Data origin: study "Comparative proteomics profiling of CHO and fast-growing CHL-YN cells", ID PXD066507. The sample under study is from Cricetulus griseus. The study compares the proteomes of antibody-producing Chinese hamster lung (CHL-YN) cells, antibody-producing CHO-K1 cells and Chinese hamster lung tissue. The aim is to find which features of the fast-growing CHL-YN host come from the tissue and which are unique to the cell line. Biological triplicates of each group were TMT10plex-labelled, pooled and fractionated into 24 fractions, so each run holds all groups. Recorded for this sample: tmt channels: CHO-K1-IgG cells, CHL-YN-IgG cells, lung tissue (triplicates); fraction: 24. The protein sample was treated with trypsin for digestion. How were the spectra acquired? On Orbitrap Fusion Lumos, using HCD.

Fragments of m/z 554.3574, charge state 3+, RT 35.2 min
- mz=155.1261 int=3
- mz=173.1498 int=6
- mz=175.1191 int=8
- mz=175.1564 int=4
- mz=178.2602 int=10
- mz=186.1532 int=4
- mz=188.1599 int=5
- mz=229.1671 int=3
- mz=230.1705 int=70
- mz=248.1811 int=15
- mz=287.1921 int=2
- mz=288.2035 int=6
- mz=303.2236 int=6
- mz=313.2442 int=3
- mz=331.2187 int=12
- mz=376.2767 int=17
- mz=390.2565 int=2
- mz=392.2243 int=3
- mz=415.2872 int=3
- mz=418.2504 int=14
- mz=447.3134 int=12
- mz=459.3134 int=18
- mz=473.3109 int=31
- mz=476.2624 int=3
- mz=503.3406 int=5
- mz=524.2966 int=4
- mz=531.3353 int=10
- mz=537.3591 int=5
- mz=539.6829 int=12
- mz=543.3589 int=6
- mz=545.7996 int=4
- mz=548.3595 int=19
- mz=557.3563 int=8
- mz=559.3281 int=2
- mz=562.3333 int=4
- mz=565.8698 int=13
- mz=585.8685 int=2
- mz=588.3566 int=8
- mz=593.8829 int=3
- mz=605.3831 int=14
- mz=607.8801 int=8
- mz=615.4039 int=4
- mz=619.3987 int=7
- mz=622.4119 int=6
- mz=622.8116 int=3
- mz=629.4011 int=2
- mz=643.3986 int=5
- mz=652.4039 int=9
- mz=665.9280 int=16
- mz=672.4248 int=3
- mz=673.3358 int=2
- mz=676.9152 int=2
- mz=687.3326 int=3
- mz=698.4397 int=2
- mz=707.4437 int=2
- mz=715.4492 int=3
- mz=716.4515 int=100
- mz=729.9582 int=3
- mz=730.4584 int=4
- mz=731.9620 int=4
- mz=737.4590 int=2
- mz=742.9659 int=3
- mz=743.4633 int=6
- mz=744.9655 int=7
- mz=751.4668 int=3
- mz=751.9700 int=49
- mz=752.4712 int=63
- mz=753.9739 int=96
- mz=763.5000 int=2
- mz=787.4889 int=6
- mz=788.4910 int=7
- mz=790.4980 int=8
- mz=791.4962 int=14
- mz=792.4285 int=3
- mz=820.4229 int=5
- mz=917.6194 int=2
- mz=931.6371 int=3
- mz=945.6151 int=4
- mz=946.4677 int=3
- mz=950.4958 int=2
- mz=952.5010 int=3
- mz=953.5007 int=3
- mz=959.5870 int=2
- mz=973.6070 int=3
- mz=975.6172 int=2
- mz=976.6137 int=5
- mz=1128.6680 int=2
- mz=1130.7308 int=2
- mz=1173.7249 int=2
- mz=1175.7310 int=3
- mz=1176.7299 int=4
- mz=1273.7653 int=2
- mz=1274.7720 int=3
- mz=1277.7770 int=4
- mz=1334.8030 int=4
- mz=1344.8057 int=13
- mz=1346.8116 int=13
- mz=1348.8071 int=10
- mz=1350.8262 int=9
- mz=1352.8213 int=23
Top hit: [TMT6plex]-TSIGK[TMT6plex]PATAK[TMT6plex]
Confidence: 99%
Alternatives: n/a
Mods: a TMT 6/10/11-plex tag on the N-terminus, a TMT 6/10/11-plex tag on K5 and a TMT 6/10/11-plex tag on K10; Formula: C66[13C]12H136N15[15N]3O20; Explained intensity: 40%; Cleavages seen: 9 of 9; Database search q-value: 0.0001; Precursor neutral mass: 1660.050 Da
Assignments:
230.1705 → tag ion
303.2236 → a1
331.2187 → b1
376.2767 → y1
390.2565 → a2
418.2504 → b2
447.3134 → y2
473.3109 → b5 2+
503.3406 → a3
531.3353 → b3
537.3591 → y6 2+
548.3595 → y3
557.3563 → b7 2+
565.8698 → y7 2+
588.3566 → b4
607.8801 → b8 2+
615.4039 → int. SIGK[TMT6plex]
619.3987 → y4
622.4119 → y8 2+
643.3986 → b9 2+
665.9280 → y9 2+
698.4397 → y5-H2O
716.4515 → y5
917.6194 → a5
945.6151 → b5
1130.7308 → y7